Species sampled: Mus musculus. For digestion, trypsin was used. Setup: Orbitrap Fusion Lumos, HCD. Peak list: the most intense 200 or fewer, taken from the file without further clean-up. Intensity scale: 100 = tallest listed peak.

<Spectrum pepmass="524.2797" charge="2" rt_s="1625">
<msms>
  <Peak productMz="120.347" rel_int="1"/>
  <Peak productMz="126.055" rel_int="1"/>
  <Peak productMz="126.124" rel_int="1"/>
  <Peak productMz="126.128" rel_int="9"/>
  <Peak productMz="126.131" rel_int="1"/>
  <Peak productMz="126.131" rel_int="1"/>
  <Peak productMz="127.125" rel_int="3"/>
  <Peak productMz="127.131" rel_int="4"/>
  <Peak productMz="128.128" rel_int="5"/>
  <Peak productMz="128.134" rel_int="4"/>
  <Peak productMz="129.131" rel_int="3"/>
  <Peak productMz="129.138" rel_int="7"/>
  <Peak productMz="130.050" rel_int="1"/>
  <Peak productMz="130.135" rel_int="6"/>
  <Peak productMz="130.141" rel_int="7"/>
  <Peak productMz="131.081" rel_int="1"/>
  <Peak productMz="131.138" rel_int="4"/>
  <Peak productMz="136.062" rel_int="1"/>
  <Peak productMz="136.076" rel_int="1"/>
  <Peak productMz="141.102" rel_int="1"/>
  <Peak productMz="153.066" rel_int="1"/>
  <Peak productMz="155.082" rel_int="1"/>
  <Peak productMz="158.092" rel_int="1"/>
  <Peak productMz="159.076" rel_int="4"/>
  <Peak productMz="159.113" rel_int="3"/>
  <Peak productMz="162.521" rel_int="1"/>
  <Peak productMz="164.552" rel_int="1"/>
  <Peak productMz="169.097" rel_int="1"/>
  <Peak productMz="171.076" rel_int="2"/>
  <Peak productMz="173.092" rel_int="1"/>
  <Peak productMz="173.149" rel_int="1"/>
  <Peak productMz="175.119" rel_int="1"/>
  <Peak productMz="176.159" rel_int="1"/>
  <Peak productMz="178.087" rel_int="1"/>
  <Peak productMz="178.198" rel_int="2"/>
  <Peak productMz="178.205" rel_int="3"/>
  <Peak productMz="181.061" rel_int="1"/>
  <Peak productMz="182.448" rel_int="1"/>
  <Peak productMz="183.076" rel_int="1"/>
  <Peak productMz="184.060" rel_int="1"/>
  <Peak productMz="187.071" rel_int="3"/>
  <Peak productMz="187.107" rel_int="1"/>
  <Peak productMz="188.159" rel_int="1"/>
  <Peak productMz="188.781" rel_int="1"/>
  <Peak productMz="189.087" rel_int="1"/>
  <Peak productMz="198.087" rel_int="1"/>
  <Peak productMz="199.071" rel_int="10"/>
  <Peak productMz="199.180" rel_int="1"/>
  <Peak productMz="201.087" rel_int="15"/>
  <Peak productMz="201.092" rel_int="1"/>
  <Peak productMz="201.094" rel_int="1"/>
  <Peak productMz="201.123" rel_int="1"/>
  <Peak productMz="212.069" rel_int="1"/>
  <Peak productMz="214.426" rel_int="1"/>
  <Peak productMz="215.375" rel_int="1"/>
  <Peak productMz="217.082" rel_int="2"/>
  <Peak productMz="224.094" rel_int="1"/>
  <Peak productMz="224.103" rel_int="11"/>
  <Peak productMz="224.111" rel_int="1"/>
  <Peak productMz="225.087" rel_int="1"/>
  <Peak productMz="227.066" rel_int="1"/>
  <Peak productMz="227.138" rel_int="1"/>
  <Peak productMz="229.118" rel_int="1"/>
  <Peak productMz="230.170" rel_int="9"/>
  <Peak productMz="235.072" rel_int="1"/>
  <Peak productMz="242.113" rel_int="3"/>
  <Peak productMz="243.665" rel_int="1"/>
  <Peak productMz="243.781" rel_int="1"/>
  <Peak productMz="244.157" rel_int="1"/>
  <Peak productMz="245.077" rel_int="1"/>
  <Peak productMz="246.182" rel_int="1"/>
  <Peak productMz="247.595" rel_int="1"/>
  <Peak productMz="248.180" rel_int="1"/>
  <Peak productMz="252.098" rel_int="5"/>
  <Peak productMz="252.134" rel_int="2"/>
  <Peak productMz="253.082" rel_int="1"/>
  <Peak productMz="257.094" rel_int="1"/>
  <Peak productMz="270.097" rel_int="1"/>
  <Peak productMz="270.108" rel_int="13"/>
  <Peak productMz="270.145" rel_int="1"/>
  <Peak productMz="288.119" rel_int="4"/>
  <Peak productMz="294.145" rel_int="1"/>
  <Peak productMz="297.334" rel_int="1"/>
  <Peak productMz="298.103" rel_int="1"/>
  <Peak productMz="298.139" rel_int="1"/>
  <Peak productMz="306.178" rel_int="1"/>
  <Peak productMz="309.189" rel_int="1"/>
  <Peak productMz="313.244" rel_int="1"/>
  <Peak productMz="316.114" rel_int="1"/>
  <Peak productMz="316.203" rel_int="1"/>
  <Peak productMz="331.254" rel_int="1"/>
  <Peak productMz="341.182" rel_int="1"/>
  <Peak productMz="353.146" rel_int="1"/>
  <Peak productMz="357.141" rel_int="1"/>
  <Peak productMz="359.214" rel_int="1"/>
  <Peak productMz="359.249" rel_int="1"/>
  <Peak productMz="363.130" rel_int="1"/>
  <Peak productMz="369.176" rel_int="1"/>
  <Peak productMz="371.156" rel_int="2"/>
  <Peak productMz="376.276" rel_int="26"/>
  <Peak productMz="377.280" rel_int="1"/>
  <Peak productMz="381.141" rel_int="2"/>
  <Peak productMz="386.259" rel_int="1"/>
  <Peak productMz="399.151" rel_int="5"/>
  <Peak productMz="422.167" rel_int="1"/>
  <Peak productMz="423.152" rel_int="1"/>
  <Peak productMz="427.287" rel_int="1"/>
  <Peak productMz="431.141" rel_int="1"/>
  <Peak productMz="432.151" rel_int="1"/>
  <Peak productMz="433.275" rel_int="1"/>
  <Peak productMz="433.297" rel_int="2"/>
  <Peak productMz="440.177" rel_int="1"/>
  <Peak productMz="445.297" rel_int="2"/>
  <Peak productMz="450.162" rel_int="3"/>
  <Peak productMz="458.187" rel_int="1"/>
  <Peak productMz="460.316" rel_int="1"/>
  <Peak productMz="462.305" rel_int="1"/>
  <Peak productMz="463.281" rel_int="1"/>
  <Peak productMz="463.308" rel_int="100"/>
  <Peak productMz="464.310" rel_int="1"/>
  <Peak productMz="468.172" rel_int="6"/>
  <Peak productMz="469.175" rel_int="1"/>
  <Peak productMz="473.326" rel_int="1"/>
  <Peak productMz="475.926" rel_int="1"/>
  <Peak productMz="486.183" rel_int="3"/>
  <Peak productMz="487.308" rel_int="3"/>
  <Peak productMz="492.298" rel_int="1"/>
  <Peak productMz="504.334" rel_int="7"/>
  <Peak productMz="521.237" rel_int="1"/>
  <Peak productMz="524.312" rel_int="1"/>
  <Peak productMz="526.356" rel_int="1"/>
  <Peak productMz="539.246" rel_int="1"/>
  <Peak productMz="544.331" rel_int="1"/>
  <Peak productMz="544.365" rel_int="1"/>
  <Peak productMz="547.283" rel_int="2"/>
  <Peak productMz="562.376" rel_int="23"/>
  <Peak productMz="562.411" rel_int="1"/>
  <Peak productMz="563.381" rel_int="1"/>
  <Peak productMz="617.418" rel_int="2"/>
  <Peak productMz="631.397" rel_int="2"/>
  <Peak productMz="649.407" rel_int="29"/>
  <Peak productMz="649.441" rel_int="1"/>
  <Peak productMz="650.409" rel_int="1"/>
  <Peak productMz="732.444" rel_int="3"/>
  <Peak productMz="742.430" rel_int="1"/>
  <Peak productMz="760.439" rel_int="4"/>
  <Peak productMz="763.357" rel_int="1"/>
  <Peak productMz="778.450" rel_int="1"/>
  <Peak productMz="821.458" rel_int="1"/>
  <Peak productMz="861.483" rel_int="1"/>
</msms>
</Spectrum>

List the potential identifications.
DAEDLQK[TMT6plex]
Reliability: confident
Other candidates: none close

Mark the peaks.
376.276 [y_1], 504.334 [y_2], 617.418 [y_3], 732.444 [y_4], 861.483 [y_5], 187.071 [b_2], 316.114 [b_3], 431.141 [b_4], 359.249 [y_1-NH3], 487.308 [y_2-NH3], 298.103 [b_3-H2O], 159.076 [a_2], 288.119 [a_3], 230.170 [cleaved tag], 126.124 [tag reporter], 126.128 [tag reporter], 126.131 [tag reporter], 126.131 [tag reporter], 127.125 [tag reporter], 127.131 [tag reporter], 128.128 [tag reporter], 128.134 [tag reporter], 129.131 [tag reporter], 129.138 [tag reporter], 130.135 [tag reporter], 130.141 [tag reporter], 131.138 [tag reporter], 377.280 [y_1 isotope]

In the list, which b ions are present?
b2, b3 and b4.